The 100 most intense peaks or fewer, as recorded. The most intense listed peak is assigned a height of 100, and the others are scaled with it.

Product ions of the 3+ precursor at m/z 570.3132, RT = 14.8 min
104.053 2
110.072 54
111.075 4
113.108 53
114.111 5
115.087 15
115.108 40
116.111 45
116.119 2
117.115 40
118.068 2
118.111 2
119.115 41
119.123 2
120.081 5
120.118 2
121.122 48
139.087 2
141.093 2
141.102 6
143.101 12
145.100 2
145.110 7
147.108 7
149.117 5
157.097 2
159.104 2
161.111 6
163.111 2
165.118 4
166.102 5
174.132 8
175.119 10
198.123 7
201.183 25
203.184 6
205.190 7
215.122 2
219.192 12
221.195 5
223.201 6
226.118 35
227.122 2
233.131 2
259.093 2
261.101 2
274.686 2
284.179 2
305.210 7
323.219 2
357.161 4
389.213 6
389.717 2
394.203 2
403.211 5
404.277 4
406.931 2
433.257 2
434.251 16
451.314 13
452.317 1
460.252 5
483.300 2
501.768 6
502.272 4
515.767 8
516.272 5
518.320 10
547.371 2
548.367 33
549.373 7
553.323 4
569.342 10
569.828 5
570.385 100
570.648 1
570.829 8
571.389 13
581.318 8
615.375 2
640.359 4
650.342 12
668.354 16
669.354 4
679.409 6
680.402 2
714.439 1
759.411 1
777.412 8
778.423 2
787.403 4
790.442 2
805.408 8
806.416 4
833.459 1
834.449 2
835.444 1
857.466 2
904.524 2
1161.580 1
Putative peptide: no peptide assigned
Observed mass: 1707.918 Da

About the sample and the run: Proteins were subjected to digestion with trypsin. Tandem mass spectra were obtained on Q Exactive.